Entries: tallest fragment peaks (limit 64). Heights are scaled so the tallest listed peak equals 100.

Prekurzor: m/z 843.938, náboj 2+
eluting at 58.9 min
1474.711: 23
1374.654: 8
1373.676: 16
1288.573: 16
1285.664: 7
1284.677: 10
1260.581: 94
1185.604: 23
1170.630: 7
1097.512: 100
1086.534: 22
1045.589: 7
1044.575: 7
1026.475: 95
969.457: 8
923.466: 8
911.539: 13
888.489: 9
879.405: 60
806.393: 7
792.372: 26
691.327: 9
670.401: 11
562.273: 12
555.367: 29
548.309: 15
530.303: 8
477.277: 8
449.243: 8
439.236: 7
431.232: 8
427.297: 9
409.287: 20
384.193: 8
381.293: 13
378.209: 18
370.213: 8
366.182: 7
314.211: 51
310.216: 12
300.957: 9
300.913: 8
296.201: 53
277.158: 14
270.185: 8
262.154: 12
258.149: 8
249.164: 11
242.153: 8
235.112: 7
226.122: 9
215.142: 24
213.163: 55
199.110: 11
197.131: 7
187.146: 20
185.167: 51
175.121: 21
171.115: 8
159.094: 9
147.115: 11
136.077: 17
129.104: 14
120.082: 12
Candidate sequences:
#1 VLTLYAFSTENWSR, very strong, 99%
Mods: none; Monoisotopic mass: 1685.8413 Da; Bond coverage: 10 of 13; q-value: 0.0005; Measured neutral mass: 1685.861 Da
Fragment annotation:
120.082 → immonium F
136.077 → immonium Y
159.094 → immonium W
175.121 → y1
185.167 → a2
187.146 → LT-CO internal
197.131 → LT-H2O internal
213.163 → b2
215.142 → LT internal
235.112 → YA internal
249.164 → LY-CO internal
262.154 → y2
277.158 → LY internal
296.201 → b3-H2O
314.211 → b3
378.209 → TLY internal
409.287 → b4-H2O
427.297 → b4
449.243 → TLYA internal
691.327 → y5
792.372 → y6
879.405 → y7
1026.475 → y8
1097.512 → y9
1260.581 → y10
1373.676 → y11
1474.711 → y12

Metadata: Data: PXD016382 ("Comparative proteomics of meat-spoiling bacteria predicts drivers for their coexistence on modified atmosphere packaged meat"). Recorded for this sample: material: bacterial cells; medium: meat simulation medium; time: exponential growth phase. Proteolytic enzyme: trypsin. Note that the data were acquired on Q Exactive HF-X with HCD fragmentation.